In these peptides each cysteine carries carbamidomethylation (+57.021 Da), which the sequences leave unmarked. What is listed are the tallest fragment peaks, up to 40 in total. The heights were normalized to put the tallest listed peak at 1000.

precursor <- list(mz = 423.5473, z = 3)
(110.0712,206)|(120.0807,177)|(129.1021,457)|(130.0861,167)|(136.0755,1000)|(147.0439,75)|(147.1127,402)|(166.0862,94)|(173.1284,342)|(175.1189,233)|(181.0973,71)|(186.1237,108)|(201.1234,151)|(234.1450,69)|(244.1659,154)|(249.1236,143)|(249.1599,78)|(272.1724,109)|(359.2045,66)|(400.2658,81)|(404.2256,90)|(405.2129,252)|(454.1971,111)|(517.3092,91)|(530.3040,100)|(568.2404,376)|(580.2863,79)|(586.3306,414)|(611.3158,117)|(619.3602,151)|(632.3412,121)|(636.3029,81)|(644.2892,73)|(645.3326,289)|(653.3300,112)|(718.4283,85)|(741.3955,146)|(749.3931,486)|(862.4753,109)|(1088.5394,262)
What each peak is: imm Y 136.0755, y1 175.1189, y2 272.1724, y3 400.2658, y5 586.3306, y6 749.3931, y7 862.4753, y9-NH3 1088.5394
Top hit: YQDLYGEKPR
Probability correct: 99%
Mods: none
Molecular formula: C57H85N15O18
Monoisotopic mass: 1267.6197 Da
Precursor error: +0.3 ppm
Share of listed intensity explained: 35%
Bond coverage: 6 of 9
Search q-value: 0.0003

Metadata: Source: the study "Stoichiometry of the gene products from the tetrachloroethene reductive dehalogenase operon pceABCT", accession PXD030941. Digestion was done with trypsin. Spectra were acquired on Orbitrap Exploris 480.